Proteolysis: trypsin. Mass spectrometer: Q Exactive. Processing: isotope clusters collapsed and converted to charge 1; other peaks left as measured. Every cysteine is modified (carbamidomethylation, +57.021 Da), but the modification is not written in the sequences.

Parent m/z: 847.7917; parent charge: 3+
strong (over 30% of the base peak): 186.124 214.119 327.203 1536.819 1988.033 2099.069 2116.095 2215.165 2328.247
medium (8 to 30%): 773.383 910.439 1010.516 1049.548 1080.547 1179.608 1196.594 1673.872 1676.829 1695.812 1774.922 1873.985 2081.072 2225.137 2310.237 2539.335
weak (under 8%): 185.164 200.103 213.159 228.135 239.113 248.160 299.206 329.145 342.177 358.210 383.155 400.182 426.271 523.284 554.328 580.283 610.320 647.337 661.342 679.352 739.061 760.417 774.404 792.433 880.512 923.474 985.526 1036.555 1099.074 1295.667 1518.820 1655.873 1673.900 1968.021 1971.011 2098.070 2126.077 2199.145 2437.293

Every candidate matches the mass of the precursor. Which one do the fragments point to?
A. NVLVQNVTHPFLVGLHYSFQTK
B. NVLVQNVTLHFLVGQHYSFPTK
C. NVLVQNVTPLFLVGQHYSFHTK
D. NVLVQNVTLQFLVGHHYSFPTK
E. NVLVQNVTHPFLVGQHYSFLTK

A, namely NVLVQNVTHPFLVGLHYSFQTK.

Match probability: 0.99
Peak annotations:
248.160 y2
523.284 y4
610.320 y5
773.383 y6
910.439 y7
1080.547 y9
1179.608 y10
1536.819 y13
1673.872 y14
1774.922 y15
1873.985 y16
1988.033 y17
2116.095 y18
2215.165 y19
739.061 y19+++
2328.247 y20
214.119 b2
327.203 b3
426.271 b4
554.328 b5
358.210 y3-H2O
1655.873 y14-H2O
1971.011 y17-NH3
985.526 y17-H2O++
2098.070 y18-H2O
2099.069 y18-NH3
1049.548 y18-H2O++
1099.074 y19-H2O++
2310.237 y20-H2O
186.124 a2
299.206 a3
185.164 internal VL-CO
213.159 internal VL
228.135 internal VQ
239.113 internal TH
342.177 internal VQN